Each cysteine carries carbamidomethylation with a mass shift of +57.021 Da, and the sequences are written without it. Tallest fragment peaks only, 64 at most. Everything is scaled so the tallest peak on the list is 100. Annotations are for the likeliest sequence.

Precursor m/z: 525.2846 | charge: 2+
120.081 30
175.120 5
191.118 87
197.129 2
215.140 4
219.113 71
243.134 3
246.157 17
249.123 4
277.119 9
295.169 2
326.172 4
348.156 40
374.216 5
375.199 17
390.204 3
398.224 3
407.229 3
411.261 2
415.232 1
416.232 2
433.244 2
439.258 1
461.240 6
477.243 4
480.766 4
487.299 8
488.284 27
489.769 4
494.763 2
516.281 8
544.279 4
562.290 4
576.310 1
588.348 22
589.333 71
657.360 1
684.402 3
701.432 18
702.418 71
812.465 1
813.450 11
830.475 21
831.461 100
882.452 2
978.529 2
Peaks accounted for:
* 175.12 = y1
* 246.16 = y2
* 375.20 = y3
* 488.28 = y4
* 589.33 = y5
* 295.17 = y5++
* 702.42 = y6
* 831.46 = y7
* 416.23 = y7++
* 978.53 = y8
* 489.77 = y8++
* 219.11 = b2
* 348.16 = b3
* 461.24 = b4
* 562.29 = b5
* 684.40 = y6-H2O
* 813.45 = y7-H2O
* 407.23 = y7-H2O++
* 480.77 = y8-H2O++
* 544.28 = b5-H2O
* 657.36 = b6-H2O
* 191.12 = a2
* 433.24 = a4
* 516.28 = prec-H2O++
* 197.13 = int. LT-H2O
* 215.14 = int. LT
* 243.13 = int. EL
* 249.12 = int. FE-CO
* 277.12 = int. FE
* 390.20 = int. FEL
* 120.08 = imm F
Leading candidate: AFELTLQ[Deamidated]AR 99%
Formula: C47H76N12O15
Calculated monoisotopic mass: 1048.5553 Da
Precursor error: -0.6 ppm
Share of listed intensity explained: 87%
Order taken from the database: none

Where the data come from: Sample organism: Homo sapiens. The proteins underwent trypsin digestion. The technique used to fragment the peptides was HCD.